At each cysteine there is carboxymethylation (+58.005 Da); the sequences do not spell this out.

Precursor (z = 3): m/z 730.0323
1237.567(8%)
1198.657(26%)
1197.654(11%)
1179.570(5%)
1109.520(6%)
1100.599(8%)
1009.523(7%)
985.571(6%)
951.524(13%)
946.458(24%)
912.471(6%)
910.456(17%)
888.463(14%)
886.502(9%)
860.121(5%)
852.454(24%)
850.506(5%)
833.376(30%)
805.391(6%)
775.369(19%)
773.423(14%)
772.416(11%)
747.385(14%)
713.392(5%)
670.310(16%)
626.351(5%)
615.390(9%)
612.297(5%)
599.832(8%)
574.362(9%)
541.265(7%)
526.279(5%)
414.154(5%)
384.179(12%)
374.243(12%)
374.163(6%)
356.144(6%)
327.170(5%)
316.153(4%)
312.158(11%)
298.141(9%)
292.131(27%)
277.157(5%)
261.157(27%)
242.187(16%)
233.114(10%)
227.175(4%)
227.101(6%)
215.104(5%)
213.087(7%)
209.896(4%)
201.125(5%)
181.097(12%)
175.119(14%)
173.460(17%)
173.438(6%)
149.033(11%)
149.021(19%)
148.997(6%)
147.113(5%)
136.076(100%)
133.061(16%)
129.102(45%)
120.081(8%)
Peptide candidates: unassigned
Precursor neutral mass: 2187.075 Da

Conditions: Origin (species): Homo sapiens. Sample conditions: material: immortalized podocytes, streptavidin pulldown; treatment: BioID bait Cdc42; genotype: wild type. The proteins were cleaved with trypsin. Instrument used: Orbitrap Fusion.